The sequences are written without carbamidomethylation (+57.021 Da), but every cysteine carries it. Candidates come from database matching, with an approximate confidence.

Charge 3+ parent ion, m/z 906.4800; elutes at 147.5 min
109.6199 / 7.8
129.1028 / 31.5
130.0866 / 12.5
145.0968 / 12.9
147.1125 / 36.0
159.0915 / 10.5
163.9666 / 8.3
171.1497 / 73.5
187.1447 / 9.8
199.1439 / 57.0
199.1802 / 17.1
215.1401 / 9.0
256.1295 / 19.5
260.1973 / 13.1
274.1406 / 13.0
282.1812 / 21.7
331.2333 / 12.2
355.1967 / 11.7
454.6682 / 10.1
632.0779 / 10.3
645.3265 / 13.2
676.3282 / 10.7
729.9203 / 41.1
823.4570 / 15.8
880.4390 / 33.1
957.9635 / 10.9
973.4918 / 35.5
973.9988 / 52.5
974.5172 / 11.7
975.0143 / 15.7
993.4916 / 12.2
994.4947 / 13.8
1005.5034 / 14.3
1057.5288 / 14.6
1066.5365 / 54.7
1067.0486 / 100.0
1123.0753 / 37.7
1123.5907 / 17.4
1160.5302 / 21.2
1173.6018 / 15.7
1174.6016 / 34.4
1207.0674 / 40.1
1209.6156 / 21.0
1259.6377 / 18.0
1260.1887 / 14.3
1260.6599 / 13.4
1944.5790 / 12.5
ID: VVTATLWGEDADKFDGSRQPVLAIK isolated at M+1 [probable]
Modifications: none
Formula: C122H194N32O38
Share of listed intensity explained: 54%
Backbone bonds with an ion: 9 of 24
Species: Homo sapiens
Residues whose order the peaks leave open: T3-A4, G8-D12, K13-L22
Peaks accounted for: 129.10 is y1-H2O+; 130.09 is y1-NH3+; 147.11 is y1+; 159.09 is immonium W; 171.15 is a2+; 187.14 is TL-CO internal; 199.14 is b2+; 215.14 is TL internal; 256.13 is TAT-H2O internal; 260.20 is y2+; 274.14 is TAT internal; 282.18 is b3-H2O+; 331.23 is y3+; 729.92 is y13++; 973.49 is y18++; 974.00 is y18++ isotope; 1057.53 is y19-H2O++; 1066.54 is y19++; 1123.08 is y20++; 1173.60 is y21++; 1259.64 is y23++

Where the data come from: The sample originates from Homo sapiens. Conditions of this sample: material: peripheral blood mononuclear cells; treatment: inflammatory stimulation plus dexamethasone; extract: cytoplasmic proteins. For digestion, trypsin was used. Peptide fragmentation: HCD.